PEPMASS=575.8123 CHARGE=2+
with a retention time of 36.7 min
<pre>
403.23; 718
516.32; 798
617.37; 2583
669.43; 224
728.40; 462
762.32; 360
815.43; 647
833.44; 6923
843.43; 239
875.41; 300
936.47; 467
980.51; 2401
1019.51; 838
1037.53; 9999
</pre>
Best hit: IGFSETILDR
Posterior probability: 0.99
Close rivals: nothing close
Formula: C51H83N13O17 | Monoisotopic mass: 1149.6030 Da | Mass error: +6.1 ppm | Intensity explained: 92% | Bond coverage: 6 of 9 | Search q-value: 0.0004 | Observed mass: 1149.610 Da
Matched peaks: y9 at 1037.53; y7 at 833.44; y5 at 617.37; y8 at 980.51; y9-18 at 1019.51; y4 at 516.32; y3 at 403.23; y7-18 at 815.43

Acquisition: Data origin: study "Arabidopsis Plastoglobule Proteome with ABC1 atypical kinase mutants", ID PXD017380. The sample under study is from Arabidopsis thaliana. Conditions of this sample: strain: Col-0; time: 2.5 weeks growth; medium: soil, 16 hour photoperiod. Digested with trypsin. Instrument used: Q Exactive.